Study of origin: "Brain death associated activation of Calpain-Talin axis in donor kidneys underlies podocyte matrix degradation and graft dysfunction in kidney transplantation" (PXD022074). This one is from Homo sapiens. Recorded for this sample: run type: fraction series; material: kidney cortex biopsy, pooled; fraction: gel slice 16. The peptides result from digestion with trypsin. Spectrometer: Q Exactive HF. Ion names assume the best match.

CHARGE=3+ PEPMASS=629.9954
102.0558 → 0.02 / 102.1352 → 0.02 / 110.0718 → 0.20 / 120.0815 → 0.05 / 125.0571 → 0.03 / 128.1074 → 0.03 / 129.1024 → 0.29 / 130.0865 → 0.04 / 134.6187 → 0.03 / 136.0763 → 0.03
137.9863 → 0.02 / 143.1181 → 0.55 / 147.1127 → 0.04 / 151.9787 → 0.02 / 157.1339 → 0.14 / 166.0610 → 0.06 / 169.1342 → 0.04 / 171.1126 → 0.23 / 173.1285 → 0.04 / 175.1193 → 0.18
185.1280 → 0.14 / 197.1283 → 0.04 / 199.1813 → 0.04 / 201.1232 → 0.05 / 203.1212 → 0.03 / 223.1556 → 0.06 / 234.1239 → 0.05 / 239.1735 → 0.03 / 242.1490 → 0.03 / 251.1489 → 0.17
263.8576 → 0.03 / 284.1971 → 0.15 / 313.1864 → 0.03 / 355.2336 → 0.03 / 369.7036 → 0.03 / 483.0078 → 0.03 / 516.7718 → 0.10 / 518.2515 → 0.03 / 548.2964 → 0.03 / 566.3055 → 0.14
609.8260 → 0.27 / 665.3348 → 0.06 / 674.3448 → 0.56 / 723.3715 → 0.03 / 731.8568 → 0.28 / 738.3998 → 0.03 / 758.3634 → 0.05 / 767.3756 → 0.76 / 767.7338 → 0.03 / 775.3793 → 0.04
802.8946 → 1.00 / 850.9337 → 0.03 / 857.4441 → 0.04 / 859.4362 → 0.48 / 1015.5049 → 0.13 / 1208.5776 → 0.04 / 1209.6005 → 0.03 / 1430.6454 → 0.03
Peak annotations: 175.1193 (y1) | 516.7718 (y9^2) | 566.3055 (y10^2) | 609.8260 (y11^2) | 674.3448 (y12^2) | 731.8568 (y13^2) | 767.3756 (y14^2) | 802.8946 (y15^2) | 859.4362 (y16^2) | 171.1126 (b2) | 284.1971 (b3) | 355.2336 (b4) | 1015.5049 (y9-17) | 665.3348 (y12-18^2) | 758.3634 (y14-18^2) | 143.1181 (a2) | 157.1339 (int. LA-28) | 185.1280 (int. LA) | 242.1490 (int. LQ) | 102.0558 (imm(E))
Rank 1: GILAADESVGTMGNRLQR - 0.99
PTMs: none; Backbone bonds with an ion: 9 of 17; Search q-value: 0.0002; Protein match: Fructose-bisphosphate aldolase B (ALDOB, P05062); Location: 29-46; Taxon: Homo sapiens; Order not shown by the fragments: G1-I2, G10-Q17